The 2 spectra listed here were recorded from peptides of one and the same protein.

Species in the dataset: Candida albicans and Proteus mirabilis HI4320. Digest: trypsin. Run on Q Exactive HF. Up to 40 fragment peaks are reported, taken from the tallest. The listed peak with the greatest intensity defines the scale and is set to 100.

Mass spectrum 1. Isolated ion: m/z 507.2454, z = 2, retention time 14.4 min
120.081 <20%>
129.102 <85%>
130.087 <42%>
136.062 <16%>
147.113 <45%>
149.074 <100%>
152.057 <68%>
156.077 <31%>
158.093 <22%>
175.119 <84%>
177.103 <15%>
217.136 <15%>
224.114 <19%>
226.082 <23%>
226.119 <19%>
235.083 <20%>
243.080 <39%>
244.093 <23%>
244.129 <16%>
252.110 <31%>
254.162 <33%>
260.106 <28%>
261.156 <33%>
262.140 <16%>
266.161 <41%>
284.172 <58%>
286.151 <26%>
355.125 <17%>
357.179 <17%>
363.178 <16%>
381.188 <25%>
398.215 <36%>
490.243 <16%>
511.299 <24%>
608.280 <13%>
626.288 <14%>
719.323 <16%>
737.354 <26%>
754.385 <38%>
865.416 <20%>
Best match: MQNELNHK
Match probability: 0.99
Peak annotations:
y1-H2O	129.10
y1-NH3	130.09
y1	147.11
b2-NH3	243.08
b2	260.11
y2-H2O	266.16
y2	284.17
internal NEL	357.18
y3-NH3	381.19
y3	398.22
y4	511.30
y6-NH3	737.35
y6	754.39
y7-NH3	865.42

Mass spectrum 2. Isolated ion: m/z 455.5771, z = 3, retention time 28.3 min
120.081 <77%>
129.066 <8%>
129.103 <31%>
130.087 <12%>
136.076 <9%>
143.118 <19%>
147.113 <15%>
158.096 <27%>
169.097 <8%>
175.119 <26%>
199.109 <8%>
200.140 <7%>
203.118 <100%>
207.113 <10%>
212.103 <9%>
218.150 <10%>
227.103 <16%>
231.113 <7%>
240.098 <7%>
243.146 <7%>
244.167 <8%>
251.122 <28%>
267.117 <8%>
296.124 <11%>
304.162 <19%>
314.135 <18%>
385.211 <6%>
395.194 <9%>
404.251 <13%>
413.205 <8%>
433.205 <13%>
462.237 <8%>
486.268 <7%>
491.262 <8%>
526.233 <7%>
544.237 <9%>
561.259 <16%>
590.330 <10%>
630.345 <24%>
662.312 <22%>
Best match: KNTFVLTQEER
Match probability: 0.99
Peak annotations:
imm F	120.08
y1	175.12
b2	243.15
y2	304.16
y3	433.21
internal NTFV	462.24
b4	491.26
y4-NH3	544.24
y4	561.26
b5	590.33
y5	662.31

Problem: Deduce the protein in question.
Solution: NADH-quinone oxidoreductase subunit E (nuoE, B4EZC7, Proteus mirabilis).

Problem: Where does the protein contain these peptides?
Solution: MQNELNHK (1-8), KNTFVLTQEER (24-34).

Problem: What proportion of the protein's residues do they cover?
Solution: 19 of its 181 residues (10%).